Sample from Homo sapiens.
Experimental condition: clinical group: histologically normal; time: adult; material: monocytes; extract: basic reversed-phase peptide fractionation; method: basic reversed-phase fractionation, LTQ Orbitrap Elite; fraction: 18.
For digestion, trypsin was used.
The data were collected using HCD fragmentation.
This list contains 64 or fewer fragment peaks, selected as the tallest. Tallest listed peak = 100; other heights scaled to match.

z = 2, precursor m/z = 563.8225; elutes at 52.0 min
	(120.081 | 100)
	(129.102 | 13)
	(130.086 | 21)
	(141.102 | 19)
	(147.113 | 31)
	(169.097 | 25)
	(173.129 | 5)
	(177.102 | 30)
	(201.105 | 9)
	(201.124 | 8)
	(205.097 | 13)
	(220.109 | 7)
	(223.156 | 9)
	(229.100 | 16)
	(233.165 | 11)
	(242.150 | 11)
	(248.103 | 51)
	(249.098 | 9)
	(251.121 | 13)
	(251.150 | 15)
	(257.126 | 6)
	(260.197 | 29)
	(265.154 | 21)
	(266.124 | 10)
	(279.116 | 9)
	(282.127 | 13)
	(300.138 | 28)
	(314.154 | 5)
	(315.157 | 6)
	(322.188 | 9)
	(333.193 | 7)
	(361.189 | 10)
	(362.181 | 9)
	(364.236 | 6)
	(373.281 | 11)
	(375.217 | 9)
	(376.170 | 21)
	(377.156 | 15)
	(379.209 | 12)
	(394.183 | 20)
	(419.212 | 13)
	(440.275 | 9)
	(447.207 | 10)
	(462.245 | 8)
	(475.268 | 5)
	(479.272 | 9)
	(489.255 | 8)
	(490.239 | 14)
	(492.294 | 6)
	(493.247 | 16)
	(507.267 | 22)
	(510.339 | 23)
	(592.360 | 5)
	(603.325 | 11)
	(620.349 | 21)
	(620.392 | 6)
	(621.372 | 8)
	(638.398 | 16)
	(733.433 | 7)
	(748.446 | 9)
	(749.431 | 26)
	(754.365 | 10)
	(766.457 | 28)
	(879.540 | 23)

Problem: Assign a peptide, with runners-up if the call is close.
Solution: (+43.01)-GFLQQHILK (0.99)

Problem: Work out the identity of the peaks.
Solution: {"120.081": "imm. F", "129.102": "y1-H2O+", "130.086": "y1-NH3+", "147.113": "y1+", "220.109": "a2+", "223.156": "int HI-CO", "242.150": "int LQ", "248.103": "b2+", "251.150": "int HI", "257.126": "int QQ", "260.197": "y2+", "266.124": "int QH", "333.193": "a3+", "361.189": "b3+", "364.236": "int HIL", "373.281": "y3+", "375.217": "y6-NH3++", "379.209": "int QHI", "394.183": "int QQH", "440.275": "y7++", "492.294": "int QHIL", "507.267": "int LQQH", "510.339": "y4+", "621.372": "y5-NH3+", "638.398": "y5+", "749.431": "y6-NH3+", "754.365": "b6+", "766.457": "y6+", "879.540": "y7+"}

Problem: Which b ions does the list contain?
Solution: b2, b3 and b6.